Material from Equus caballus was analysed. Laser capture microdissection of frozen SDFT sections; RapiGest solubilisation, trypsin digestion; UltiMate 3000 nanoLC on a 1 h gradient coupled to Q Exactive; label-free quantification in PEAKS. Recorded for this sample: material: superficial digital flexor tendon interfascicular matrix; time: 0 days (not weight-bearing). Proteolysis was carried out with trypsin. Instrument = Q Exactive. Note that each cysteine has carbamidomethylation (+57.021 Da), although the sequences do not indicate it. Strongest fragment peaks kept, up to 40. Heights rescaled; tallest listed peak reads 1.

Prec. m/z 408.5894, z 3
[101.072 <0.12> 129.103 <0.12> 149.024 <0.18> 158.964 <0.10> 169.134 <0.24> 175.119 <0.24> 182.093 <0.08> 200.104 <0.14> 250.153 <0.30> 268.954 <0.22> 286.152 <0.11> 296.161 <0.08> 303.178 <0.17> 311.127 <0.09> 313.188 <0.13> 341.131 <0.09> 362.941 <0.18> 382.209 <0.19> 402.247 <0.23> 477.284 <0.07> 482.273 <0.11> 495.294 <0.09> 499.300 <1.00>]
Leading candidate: QALLSLVPVQR
Certainty: high
Elemental formula: C55H98N16O15
Monoisotopic mass: 1222.7398 Da
Precursor error: +5.4 ppm
Intensity explained: 65%
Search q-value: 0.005
Measured neutral mass: 1222.746 Da
Stretches of unproven order: Q1-A2, L4-V7
Peaks accounted for: 175.119 (y1 +R); 303.178 (y2 +Q); 402.247 (y3 +V); 499.300 (y4 +P); 250.153 (y4²⁺); 200.104 (b2 +QA); 313.188 (b3 +L); 286.152 (y2-NH3); 482.273 (y4-NH3); 182.093 (b2-H2O); 296.161 (b3-NH3); 495.294 (b5-H2O); 101.072 (a1)